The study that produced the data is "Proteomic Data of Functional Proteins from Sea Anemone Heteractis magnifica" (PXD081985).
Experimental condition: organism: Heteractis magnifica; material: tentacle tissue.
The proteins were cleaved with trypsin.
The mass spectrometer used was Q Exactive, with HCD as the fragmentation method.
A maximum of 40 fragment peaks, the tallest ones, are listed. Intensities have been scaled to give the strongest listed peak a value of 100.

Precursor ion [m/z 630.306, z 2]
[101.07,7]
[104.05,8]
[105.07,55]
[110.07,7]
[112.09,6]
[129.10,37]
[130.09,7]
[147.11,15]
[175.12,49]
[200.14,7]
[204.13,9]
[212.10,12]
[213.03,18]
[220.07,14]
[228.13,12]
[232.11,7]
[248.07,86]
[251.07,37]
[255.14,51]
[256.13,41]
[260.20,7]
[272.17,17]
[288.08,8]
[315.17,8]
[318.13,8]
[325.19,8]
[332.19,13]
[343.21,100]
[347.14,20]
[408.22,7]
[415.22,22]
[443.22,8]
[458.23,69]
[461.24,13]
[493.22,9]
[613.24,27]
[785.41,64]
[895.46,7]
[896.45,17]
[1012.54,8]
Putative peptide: SC[Carbamidomethyl]VQPNIEQGK (confidence 0.99)
Mods: carbamidomethylation on C2 | Formula: C51H86N16O19S | Calculated monoisotopic mass: 1258.5976 Da | Cleavages seen: 7 of 10
Fragment annotation:
b2+ 248.07
y7+ 785.41
y1-H2O+ 129.10
b3+ 347.14
y8-NH3+ 896.45
y1+ 147.11
a2+ 220.07
y4+ 461.24
y3+ 332.19
y2+ 204.13
y9+ 1012.54
internal VQP 325.19
y3-NH3+ 315.17
y4-H2O+ 443.22
y8-H2O+ 895.46
imm. Q 101.07
y1-NH3+ 130.09